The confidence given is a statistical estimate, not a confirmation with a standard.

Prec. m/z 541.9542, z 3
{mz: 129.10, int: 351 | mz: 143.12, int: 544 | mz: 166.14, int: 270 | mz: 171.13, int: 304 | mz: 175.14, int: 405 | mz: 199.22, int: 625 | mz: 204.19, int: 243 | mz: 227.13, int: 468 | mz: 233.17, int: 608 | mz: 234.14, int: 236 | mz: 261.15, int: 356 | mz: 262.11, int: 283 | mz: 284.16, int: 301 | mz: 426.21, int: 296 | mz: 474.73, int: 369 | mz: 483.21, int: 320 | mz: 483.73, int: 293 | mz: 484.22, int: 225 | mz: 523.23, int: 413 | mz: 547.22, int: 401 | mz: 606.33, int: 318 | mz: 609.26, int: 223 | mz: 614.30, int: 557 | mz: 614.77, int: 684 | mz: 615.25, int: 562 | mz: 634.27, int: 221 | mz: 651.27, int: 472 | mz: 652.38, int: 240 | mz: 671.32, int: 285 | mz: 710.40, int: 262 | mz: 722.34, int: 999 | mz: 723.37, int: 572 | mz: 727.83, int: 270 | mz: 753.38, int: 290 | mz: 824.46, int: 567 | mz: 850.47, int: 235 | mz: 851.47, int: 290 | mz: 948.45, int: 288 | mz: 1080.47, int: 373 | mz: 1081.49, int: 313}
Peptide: AVILFN[+0.9840]DKAQGYQR (medium, 70%); or AVILFNDKAQ[+0.9840]GYQR (very low, 15%)
The peaks do not settle the modification site.
From protein: Uncharacterized protein (Tery_1809, Q114K8) | Protein positions: 62-75 | Observed mass: 1622.841 Da
Interpreted peaks under the best match:
* 143.12 = a2
* 171.13 = b2
* 175.14 = y1
* 284.16 = b3
* 426.21 = y7(2+)
* 483.21 = y8(2+)
* 523.23 = y4
* 614.77 = y10(2+)
* 634.27 = y5-NH3
* 651.27 = y5
* 652.38 = y5 iso1
* 671.32 = y11(2+)
* 722.34 = y6
* 723.37 = y6 iso1
* 727.83 = y12(2+)
* 850.47 = y7
* 948.45 = y8-NH3
* 1080.47 = y9
* 1081.49 = y9 iso1

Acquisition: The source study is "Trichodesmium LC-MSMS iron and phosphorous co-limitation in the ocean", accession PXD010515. The specimen is from Trichodesmium erythraeum IMS101. Conditions of this sample: strain: IMS101. The peptides come from proteins digested with trypsin. The peptides were measured on Orbitrap Fusion. Fragment tolerance: 0.5 m/z.